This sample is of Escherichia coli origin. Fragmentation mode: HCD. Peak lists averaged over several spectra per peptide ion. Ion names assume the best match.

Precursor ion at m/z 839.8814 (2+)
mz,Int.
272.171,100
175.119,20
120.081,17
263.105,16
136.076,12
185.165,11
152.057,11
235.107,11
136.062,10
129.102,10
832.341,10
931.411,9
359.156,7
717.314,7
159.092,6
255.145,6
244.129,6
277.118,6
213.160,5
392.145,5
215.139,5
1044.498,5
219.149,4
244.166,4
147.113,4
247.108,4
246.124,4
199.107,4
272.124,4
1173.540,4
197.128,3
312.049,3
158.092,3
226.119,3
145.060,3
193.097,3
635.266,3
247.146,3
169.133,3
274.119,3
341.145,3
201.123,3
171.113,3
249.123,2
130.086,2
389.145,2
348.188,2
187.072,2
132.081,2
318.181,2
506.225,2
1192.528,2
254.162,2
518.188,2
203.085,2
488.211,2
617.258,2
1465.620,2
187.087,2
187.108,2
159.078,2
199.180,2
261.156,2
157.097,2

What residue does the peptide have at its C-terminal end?
That is arginine (R).

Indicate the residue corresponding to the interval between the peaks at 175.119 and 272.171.
The distance between the peaks is 97.052, which fits the residue mass of proline (P), 97.053.

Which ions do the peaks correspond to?
y2 272.171
y1 175.119
imm F 120.081
internal DF 263.105
internal IV-28 185.165
internal DF-28 235.107
internal GV-28 129.102
y7 832.341
y8 931.411
b4 359.156
y6 717.314
y2-17 255.145
b3 244.129
internal FE 277.118
internal IV 213.160
internal DFE 392.145
y9 1044.498
internal GVD 272.124
y10 1173.540
y1-17 158.092
b3-18 226.119
b2 145.060
b6 635.266
b4-18 341.145
internal FE-28 249.123
b5 506.225
y2-18 254.162
b5-18 488.211
b6-18 617.258
internal GV 157.097

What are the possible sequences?
SGVDFEIVN[+0.9840]NESDPR
Assignment confidence: good

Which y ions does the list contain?
y1, y2, y6, y7, y8, y9 and y10.

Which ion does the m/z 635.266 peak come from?
m/z 635.266, ion b6, the first 6 residues (SGVDFE), charge 1+.